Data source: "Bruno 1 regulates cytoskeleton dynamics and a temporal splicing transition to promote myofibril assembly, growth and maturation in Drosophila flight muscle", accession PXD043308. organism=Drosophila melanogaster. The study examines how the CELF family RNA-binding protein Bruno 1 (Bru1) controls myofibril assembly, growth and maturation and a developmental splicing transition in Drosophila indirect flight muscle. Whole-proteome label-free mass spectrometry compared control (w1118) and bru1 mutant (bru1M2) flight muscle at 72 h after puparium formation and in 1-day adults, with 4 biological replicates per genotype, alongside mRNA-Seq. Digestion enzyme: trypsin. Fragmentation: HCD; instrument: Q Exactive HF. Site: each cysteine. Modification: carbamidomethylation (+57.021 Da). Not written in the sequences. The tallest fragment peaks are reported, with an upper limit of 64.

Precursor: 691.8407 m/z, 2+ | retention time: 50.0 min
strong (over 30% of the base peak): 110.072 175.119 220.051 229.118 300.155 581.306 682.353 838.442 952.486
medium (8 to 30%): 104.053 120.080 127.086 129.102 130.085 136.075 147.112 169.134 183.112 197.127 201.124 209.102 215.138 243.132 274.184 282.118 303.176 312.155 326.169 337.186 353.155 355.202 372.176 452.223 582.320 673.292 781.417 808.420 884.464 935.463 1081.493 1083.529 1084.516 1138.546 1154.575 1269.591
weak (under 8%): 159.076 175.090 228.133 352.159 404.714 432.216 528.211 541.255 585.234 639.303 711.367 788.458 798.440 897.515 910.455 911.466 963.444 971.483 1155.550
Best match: IDAMNGVTGSYVR, secure
Molecular formula: C58H95N17O20S | Share of listed intensity explained: 55% | Backbone bonds with an ion: 10 of 12 | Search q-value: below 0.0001 | Organism: Drosophila melanogaster | Observed mass: 1381.667 Da | Order taken from the database: G9-Y11
Peaks accounted for: [(175.119, "y1"), (274.184, "y2"), (581.306, "y5"), (682.353, "y6"), (781.417, "y7"), (838.442, "y8"), (952.486, "y9"), (1083.529, "y10"), (1269.591, "y12"), (229.118, "b2"), (300.155, "b3"), (935.463, "y9-NH3"), (528.211, "b5-NH3"), (585.234, "b6-NH3"), (201.124, "a2"), (159.076, "TG internal"), (104.053, "immonium M"), (136.075, "immonium Y")]